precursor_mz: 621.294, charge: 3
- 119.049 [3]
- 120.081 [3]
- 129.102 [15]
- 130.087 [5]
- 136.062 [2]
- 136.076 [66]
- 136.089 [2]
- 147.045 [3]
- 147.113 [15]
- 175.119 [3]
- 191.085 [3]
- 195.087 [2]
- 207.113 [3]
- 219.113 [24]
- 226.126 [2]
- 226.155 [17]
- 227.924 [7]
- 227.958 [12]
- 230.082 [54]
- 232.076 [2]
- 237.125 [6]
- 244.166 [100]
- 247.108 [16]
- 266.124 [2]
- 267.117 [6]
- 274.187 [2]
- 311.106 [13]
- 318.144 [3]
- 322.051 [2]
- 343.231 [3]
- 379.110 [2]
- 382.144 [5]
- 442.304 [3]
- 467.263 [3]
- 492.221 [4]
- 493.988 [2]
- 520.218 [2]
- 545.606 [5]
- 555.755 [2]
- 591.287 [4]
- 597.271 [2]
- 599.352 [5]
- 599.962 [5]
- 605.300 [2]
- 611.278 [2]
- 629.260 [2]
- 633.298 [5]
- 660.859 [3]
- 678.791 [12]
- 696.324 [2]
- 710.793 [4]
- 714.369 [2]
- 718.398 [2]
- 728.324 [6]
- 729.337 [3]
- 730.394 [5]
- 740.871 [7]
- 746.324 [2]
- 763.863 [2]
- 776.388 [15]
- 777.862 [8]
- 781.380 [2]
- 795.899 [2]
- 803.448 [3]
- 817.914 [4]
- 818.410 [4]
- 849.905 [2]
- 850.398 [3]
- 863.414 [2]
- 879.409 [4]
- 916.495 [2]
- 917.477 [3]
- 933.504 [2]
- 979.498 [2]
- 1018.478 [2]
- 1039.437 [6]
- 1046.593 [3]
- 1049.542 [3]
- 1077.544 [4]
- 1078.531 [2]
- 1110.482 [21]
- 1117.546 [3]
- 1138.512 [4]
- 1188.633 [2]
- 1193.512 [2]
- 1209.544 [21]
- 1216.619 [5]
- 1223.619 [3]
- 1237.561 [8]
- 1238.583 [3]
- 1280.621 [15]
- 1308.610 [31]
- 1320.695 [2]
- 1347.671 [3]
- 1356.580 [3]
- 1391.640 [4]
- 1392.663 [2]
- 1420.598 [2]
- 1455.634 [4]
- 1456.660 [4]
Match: none found

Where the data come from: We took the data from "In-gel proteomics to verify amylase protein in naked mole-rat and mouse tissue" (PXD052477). Species listed for the study: Mus musculus and Heterocephalus glaber. Experimental condition: extract: in-gel tryptic digest. The protease used was trypsin. Mass spectrometer: Orbitrap Exploris 480. Fragmentation method: HCD.